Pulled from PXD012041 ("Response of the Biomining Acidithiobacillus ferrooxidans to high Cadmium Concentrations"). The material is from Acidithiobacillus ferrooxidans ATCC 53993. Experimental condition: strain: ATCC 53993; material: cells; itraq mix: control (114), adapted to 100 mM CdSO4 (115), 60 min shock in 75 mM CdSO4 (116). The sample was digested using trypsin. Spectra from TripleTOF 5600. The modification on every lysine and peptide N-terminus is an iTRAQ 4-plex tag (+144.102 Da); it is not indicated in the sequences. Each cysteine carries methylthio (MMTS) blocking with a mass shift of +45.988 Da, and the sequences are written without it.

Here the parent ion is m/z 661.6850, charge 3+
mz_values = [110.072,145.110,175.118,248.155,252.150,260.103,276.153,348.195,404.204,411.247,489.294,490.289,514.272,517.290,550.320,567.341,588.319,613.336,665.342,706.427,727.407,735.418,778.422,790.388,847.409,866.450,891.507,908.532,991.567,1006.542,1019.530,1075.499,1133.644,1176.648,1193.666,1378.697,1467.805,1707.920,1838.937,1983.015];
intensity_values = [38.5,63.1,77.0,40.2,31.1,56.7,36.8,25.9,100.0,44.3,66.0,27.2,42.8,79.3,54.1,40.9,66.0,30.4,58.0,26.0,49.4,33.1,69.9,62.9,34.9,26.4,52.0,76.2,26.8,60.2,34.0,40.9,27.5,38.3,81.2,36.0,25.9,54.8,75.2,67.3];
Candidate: MAGLASDGLDLLDRVHR
Confidence: 99%
Could also be: n/a
Formula: C81[13C]3H143N26[15N]O26S
Calculated mass: 1982.0489 Da
Mass error: -7.9 ppm
Explained intensity: 67%
Cleavages seen: 10 of 16
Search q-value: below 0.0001
Protein match: DUF1641 domain-containing protein (DN052_09355, A0A2W1K283)
Species: Acidithiobacillus ferrooxidans
Annotated peaks: 175.118: y1 | 411.247: y3 | 567.341: y4 | 908.532: y7 | 1193.666: y10 | 1707.920: y16 | 276.153: b1 | 404.204: b3 | 517.290: b4 | 588.319: b5 | 790.388: b7 | 847.409: b8 | 550.320: y4-NH3 | 665.342: y5-NH3 | 778.422: y6-NH3 | 891.507: y7-NH3 | 1006.542: y8-NH3 | 1176.648: y10-NH3 | 1378.697: y12-NH3 | 248.155: a1 | 489.294: a4 | 110.072: imm(H) | 145.110: tag ion